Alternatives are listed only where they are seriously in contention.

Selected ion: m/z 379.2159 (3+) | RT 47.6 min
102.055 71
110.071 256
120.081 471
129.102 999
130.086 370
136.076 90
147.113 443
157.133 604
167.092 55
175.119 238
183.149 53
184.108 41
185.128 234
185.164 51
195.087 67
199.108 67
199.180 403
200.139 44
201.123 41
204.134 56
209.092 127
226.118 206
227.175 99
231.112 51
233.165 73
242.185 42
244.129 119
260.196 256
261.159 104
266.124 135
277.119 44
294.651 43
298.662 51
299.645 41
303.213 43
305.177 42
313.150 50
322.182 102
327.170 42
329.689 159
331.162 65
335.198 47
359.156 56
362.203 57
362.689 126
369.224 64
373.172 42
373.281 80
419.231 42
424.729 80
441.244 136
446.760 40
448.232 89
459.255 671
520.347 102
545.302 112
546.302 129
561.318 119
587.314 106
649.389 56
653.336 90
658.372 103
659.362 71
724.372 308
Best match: DKDKEFLLK
Certainty: 99%
Chemical formula: C52H86N12O16 | Calculated monoisotopic mass: 1134.6285 Da | Error: -2.3 ppm | Matched intensity: 37% | Measured neutral mass: 1134.626 Da
Marked peaks: y1 at 147.11 | y2 at 260.20 | y3 at 373.28 | y4 at 520.35 | y5 at 649.39 | y7²⁺ at 446.76 | b2 at 244.13 | b3 at 359.16 | y1-H2O at 129.10 | y1-NH3 at 130.09 | y2-H2O at 242.19 | b2-H2O at 226.12 | b5-H2O²⁺ at 299.65 | a3 at 331.16 | int DKE at 373.17 | immonium E at 102.06 | immonium F at 120.08
Likely interfering peptide: ALLIAGHPGTGK, 3+, precursor 378.89. Ions: b2 at 185.13 | y2 at 204.13 | y4 at 362.20 | y5 at 459.26 | y7 at 653.34 | y8 at 724.37

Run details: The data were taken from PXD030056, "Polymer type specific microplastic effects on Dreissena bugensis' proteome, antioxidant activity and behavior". This sample is of Dreissena rostriformis bugensis origin. Sample conditions: material: digestive gland. Protease: trypsin. Instrument used: Q Exactive HF-X.